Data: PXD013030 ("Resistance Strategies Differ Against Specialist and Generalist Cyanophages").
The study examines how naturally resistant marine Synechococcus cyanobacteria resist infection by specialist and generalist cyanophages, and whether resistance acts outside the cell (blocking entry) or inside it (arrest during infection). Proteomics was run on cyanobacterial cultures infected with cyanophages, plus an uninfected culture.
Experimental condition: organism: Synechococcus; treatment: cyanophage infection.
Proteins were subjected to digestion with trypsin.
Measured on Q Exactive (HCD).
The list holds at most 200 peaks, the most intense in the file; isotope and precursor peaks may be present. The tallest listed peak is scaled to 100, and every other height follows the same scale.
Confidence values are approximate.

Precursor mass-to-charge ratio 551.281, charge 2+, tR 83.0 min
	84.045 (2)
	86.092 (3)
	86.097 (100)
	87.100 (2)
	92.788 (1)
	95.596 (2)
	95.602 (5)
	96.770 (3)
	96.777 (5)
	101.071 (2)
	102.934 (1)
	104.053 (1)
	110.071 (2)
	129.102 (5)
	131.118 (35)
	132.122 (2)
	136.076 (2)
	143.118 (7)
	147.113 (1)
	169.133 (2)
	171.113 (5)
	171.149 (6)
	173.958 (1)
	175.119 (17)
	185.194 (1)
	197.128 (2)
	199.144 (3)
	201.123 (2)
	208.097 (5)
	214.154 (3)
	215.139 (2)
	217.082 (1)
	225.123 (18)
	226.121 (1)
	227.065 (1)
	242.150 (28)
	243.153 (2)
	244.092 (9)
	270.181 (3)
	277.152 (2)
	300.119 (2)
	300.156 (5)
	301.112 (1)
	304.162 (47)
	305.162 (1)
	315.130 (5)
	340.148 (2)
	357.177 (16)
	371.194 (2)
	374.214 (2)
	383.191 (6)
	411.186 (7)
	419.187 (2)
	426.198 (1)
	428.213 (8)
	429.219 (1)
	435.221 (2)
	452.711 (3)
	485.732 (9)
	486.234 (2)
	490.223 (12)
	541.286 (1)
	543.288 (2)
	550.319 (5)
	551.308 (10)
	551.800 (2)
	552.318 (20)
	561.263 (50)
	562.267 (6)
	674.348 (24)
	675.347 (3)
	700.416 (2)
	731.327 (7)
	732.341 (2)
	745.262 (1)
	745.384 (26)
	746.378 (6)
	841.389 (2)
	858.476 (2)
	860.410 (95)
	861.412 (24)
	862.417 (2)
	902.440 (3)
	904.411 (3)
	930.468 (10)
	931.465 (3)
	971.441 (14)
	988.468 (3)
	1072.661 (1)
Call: LQDAIAADER (0.99)
Elemental formula: C45H76N14O18
Calculated mass: 1100.5462 Da
Bond coverage: 9 of 9
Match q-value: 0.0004
Residues whose order the peaks leave open: none
Ions assigned: 84.045 [E-H2O immonium]; 86.097 [L/I immonium]; 87.100 [L/I immonium 13C]; 101.071 [Q immonium]; 175.119 [y1+]; 214.154 [a2+]; 225.123 [b2-NH3+]; 242.150 [b2+]; 243.153 [b2+ 13C]; 244.092 [internal-QD]; 300.156 [internal-DAI]; 304.162 [y2+]; 305.162 [y2+ 13C]; 315.130 [internal-QDA]; 340.148 [b3-NH3+]; 357.177 [b3+]; 371.194 [internal-DAIA]; 411.186 [b4-NH3+]; 419.187 [y3+]; 428.213 [b4+]; 429.219 [b4+ 13C]; 485.732 [y9-H2O++]; 486.234 [y9-H2O++ 13C]; 490.223 [y4+]; 561.263 [y5+]; 562.267 [y5+ 13C]; 674.348 [y6+]; 675.347 [y6+ 13C]; 745.384 [y7+]; 860.410 [y8+]; 861.412 [y8+ 13C]; 862.417 [y8+ 13C2]; 971.441 [y9-NH3+]; 988.468 [y9+]